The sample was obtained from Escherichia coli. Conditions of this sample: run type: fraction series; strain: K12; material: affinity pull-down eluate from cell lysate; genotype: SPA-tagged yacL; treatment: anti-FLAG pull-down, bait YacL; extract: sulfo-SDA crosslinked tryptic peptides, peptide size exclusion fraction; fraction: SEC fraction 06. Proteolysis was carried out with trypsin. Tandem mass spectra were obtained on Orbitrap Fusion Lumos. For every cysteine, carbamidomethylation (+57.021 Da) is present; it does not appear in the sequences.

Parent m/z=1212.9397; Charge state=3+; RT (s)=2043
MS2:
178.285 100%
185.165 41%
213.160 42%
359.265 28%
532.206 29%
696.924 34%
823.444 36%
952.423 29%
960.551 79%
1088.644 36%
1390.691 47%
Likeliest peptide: IVLEECLPNQQQNQNPSPCAEVKPNAGYVVLK, probability 0.60
Fragment assignments: y9 at 960.551; y25^2 at 1390.691; b2 at 213.160; a2 at 185.165; y10 at 1088.644; int(LEEC) at 532.206; y3 at 359.265